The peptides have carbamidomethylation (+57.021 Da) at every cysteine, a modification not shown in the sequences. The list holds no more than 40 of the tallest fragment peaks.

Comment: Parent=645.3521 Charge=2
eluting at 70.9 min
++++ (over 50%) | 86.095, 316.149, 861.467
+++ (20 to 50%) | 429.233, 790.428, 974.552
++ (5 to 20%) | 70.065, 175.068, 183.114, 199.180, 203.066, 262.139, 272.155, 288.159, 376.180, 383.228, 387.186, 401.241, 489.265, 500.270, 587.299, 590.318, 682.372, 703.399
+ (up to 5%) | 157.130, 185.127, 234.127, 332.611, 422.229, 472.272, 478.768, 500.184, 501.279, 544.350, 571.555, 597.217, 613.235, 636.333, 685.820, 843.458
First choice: SDLIASLTLNDK
Match confidence: confident, 99%
Mods: none | Calculated mass: 1288.6874 Da | Bonds covered: 9 of 11 | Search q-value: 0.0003
Fragment assignments:
mz,ion
86.095,imm. L/I
316.149,b3
861.467,y8
790.428,y7
429.233,b4
974.552,y9
376.180,y3
203.066,b2
590.318,y5
175.068,a2
401.241,a4
703.399,y6
288.159,a3
500.270,b5
262.139,y2
682.372,b7-H2O
489.265,y4
587.299,b6
843.458,y8-H2O
478.768,y9-H2O++
472.272,a5
185.127,int. IA
422.229,y8-H2O++

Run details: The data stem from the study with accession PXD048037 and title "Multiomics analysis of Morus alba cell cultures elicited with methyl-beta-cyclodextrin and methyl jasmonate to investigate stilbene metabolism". Taxonomy: Morus alba. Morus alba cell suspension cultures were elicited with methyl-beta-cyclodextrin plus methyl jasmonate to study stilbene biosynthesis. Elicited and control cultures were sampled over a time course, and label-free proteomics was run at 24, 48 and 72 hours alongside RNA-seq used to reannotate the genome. The sample: material: suspension culture cells; extract: total protein, phenol extraction, tryptic digest. Proteins were digested with trypsin. Measured on 6550 iFunnel Q-TOF LC/MS (CID).